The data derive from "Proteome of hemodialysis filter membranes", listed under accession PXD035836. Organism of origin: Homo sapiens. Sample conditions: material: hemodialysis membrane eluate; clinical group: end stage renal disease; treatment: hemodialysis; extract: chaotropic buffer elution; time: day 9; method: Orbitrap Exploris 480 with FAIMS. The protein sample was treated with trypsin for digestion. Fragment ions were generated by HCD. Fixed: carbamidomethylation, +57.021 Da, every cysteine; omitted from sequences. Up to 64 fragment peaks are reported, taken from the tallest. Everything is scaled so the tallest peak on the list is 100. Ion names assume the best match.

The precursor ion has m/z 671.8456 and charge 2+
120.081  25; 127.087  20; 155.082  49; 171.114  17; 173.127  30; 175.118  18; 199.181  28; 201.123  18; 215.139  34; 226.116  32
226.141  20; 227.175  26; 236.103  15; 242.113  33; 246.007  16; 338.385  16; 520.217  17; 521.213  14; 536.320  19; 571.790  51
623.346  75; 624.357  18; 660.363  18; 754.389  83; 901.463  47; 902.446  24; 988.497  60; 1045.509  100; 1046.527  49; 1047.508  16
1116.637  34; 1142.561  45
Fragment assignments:
ion	m/z
y9	1045.51
y6	754.39
y5	623.35
y8	988.50
y10^2	571.79
int(PG)	155.08
y7	901.46
y10	1142.56
int(IT)	215.14
int(SPG)	242.11
a2	173.13
imm F	120.08
b9-18	902.45
int(PG-28)	127.09
y4	536.32
y1	175.12
b2	201.12
Interpretation: LSPGSFMSITFR (prob. 0.99)
Elemental formula: C61H95N15O17S | Calculated monoisotopic mass: 1341.6751 Da | Mass error: +1.1 ppm | Matched intensity: 68% | Cleavages seen: 8 of 11 | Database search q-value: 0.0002 | Protein match: Mannan-binding lectin serine protease 1 (MASP1, P48740) | Taxon: Homo sapiens | Observed mass: 1341.677 Da